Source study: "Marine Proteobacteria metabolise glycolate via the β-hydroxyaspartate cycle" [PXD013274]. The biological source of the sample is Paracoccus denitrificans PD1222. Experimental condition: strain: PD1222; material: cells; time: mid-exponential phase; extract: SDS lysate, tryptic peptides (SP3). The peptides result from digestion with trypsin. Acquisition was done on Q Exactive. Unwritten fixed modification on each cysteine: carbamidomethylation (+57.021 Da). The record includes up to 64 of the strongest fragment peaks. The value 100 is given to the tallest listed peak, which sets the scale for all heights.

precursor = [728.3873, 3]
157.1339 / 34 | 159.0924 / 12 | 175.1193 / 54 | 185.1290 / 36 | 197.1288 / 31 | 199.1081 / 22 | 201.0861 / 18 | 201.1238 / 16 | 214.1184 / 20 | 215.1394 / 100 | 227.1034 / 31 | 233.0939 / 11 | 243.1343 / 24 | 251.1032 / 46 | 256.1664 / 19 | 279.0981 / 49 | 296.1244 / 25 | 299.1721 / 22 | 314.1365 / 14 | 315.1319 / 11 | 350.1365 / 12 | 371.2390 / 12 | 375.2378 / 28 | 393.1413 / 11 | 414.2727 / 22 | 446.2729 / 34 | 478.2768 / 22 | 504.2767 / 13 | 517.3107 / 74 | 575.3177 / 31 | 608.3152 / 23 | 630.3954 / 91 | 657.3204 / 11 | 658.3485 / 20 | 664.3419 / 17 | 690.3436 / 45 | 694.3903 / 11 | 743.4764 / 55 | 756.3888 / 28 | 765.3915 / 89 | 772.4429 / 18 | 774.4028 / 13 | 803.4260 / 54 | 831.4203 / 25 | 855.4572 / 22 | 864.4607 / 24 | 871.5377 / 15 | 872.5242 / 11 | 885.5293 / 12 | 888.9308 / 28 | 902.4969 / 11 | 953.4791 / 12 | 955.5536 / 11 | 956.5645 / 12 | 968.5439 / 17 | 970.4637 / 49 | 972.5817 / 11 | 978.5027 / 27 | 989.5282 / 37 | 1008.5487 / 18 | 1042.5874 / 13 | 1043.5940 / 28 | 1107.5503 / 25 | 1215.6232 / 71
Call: ALAESGAGVVLPESVLDAESLR - secure
Modifications: none
Molecular formula: C94H159N25O34
Matched intensity: 32%
From protein: UDP-N-acetylglucosamine--N-acetylmuramyl-(pentapeptide) pyrophosphoryl-undecaprenol N-acetylglucosamine transferase (murG, A1BAL5)
Taxon: Paracoccus denitrificans
Measured neutral mass: 2182.140 Da
Residues whose order the peaks leave open: A1-L2, E4-G8, P12-E13, S20-L21
Peak annotations: 175.1193: y1, 375.2378: y3, 504.2767: y4, 575.3177: y5, 690.3436: y6, 803.4260: y7, 902.4969: y8, 989.5282: y9, 1215.6232: y11, 608.3152: y11^2, 185.1290: b2, 256.1664: b3, 657.3204: b8, 756.3888: b9, 855.4572: b10, 968.5439: b11, 157.1339: a2, 296.1244: internal PES-H2O, 314.1365: internal PES
Looks chimeric with: DYAENVTADFGVR, charge 2, m/z 728.84; its peaks: 279.0981: b2, 350.1365: b3, 478.2768: y4, 664.3419: y6, 765.3915: y7, 864.4607: y8, 978.5027: y9, 1107.5503: y10